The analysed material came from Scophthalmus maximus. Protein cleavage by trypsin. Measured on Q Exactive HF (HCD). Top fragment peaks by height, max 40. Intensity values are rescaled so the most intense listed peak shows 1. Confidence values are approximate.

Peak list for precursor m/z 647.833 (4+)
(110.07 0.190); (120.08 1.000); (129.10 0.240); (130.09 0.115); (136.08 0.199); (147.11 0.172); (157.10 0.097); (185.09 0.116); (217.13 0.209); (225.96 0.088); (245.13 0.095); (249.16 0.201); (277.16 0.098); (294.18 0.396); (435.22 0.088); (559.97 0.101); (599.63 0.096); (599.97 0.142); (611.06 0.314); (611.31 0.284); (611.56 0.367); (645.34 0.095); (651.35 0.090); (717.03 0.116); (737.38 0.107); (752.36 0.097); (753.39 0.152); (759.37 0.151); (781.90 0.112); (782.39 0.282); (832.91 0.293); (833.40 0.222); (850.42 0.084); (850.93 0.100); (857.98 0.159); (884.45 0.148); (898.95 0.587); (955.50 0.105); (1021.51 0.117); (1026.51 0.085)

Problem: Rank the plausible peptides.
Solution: FPSSFLLPHNWQLHFIQSDFK
Reliability: 0.99

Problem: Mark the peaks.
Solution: 110.07 -> imm. H; 120.08 -> imm. F; 129.10 -> y1-H2O+; 130.09 -> y1-NH3+; 147.11 -> y1+; 157.10 -> internal PS-CO; 185.09 -> internal PS; 217.13 -> a2+; 245.13 -> b2+; 277.16 -> y2-NH3+; 294.18 -> y2+; 435.22 -> internal SSFL; 599.63 -> y14+++; 599.97 -> y14+++ iso1; 737.38 -> y6+; 781.90 -> y12++; 850.42 -> y13++; 850.93 -> y13++ iso1; 884.45 -> y7+; 898.95 -> y14++; 955.50 -> y15++; 1021.51 -> y8+

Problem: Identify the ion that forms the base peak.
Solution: Ion imm. F is the peak at m/z 120.08: the immonium ion of phenylalanine.

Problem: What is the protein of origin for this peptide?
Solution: Mannosyltransferase (alg9, A0A8D3EFJ7), residues 477 to 497 (shared; other genes: 1).